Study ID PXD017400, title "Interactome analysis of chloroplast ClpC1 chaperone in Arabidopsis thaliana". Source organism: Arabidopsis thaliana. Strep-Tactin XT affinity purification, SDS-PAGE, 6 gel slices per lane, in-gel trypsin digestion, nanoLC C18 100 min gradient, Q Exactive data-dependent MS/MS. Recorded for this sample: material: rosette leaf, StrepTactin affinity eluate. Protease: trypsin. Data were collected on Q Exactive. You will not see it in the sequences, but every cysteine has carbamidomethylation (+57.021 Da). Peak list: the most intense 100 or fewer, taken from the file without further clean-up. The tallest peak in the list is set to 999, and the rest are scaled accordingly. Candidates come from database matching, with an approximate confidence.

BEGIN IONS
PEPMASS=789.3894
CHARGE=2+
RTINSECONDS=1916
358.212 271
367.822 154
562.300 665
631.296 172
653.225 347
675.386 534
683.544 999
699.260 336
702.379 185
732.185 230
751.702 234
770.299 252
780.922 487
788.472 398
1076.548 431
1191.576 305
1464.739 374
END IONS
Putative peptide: ISDADCQLLGFNPK
Conf.: 0.90
Close rivals: none
Mods: only the fixed ones; Theoretical neutral mass: 1576.7555 Da; Precursor error: +5.5 ppm; Intensity explained: 35%; Bonds covered: 5 of 13; Neutral mass: 1576.764 Da
Labelled peaks: 358.212 (y3); 562.300 (y5); 675.386 (y6); 1076.548 (y9); 1191.576 (y10)